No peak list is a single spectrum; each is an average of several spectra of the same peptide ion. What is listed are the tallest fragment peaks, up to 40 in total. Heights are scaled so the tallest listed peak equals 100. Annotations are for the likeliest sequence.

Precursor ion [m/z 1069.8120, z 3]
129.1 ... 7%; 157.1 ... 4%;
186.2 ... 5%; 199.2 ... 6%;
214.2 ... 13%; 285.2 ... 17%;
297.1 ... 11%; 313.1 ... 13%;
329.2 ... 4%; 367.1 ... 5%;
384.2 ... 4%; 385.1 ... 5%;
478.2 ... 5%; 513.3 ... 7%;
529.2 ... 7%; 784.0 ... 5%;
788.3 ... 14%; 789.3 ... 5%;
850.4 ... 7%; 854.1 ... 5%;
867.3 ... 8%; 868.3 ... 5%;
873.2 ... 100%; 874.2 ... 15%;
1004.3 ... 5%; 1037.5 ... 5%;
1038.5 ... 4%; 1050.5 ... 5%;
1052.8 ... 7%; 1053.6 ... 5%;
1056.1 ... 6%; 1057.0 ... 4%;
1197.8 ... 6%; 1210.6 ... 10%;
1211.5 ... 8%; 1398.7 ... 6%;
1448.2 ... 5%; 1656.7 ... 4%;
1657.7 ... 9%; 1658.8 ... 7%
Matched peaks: 478.2 -> y4 | 788.3 -> y7 +PNV | 1050.5 -> y9 +M(ox)D | 1056.1 -> y18^2 | 1197.8 -> y21^2 +ALV | 1398.7 -> y24^2 +TN(deam)W | 1448.2 -> y25^2 +V | 157.1 -> b2 +VG | 214.2 -> b3 +G | 313.1 -> b4 +V | 513.3 -> b6 +VT | 784.0 -> b15^2 | 1210.6 -> b22^2 | 329.2 -> y3-H2O | 867.3 -> b9-H2O | 186.2 -> a3 | 285.2 -> a4 | 384.2 -> a5 | 789.3 -> y7+i
Candidates, best first:
1. VGGVVTN(deam)WALVSMNHDTQSC(cam)M(ox)DPNVMEAK 60%
2. VGGVVTNWALVSMN(deam)HDTQSC(cam)M(ox)DPNVMEAK 20%
3. VGGVVTNWALVSMNHDTQ(deam)SC(cam)M(ox)DPNVMEAK 10%

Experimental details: Sample origin: Zea mays. Fragmentation | HCD. Expect fragment mass errors of up to 0.5 m/z.